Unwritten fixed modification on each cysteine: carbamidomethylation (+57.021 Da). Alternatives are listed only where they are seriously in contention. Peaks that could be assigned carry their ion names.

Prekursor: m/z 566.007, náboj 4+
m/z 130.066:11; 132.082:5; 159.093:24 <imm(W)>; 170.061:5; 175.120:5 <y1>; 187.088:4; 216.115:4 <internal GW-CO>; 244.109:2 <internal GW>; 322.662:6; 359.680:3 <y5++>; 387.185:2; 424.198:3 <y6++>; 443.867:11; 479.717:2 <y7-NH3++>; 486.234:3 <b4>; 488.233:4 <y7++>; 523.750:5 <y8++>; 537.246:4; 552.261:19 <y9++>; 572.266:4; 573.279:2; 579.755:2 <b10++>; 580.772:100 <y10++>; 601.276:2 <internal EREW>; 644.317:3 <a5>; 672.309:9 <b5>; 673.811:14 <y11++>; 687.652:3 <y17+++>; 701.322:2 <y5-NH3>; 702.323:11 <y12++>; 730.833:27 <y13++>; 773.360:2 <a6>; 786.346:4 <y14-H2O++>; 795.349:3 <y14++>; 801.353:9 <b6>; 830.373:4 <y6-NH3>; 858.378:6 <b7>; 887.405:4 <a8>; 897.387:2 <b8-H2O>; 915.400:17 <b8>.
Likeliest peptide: AEREWEGGWGGAQEEERER
Probability correct: 0.99
Mods: none; Chemical formula: C94H137N31O35; Monoisotopic mass: 2259.9893 Da; Cleavages seen: 13 of 18; Species: Homo sapiens; Observed mass: 2259.999 Da; Residues the ladder does not order: A1-E2, R3-E4, E15-E18

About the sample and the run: The specimen is from Homo sapiens. Fragmentation by HCD.